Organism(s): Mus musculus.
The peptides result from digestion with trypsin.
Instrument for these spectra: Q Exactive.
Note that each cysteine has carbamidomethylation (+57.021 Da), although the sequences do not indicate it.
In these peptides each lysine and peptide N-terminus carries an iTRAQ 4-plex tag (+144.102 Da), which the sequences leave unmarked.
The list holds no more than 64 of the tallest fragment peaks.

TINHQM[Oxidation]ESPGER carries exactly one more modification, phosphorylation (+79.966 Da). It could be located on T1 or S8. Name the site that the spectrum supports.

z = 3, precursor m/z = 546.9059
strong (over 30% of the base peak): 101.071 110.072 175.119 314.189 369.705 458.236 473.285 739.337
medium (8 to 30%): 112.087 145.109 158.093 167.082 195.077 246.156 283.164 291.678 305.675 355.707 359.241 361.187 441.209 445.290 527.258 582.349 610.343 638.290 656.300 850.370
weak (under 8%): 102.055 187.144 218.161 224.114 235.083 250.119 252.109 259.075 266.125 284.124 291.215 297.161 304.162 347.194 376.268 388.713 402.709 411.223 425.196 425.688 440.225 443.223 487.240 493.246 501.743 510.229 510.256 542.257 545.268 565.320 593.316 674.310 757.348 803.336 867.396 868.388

The site is S8: TINHQM[Oxidation]ES[Phospho]PGER. The site that agrees with b4^2 at 305.675, b5^2 at 369.705 and b3 at 473.285 is S8 and not T1.

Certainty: high, 99%
Peak labels: immonium H at 110.072, y4 at 458.236, b3 at 473.285, y1 at 175.119, immonium Q at 101.071, b5^2 at 369.705, b4^2 at 305.675, y6-H3PO4 at 656.300, b4 at 610.343, a4 at 582.349, y5-H3PO4 at 527.258, b1 at 246.156, b2 at 359.241, y4-NH3 at 441.209, a3 at 445.290, y3 at 361.187, immonium R-NH3 at 112.087, y1-NH3 at 158.093, cleaved tag at 145.109, a1 at 218.161, b4-NH3 at 593.316, int(PGE) at 284.124, immonium E at 102.055, b4-NH3^2 at 297.161, y7-H3PO4 at 803.336, int(NH-CO) at 224.114, int(NH) at 252.109, y2 at 304.162, y4-H2O at 440.225, int(HQ) at 266.125, b6^2 at 443.223, b8-H3PO4^2 at 542.257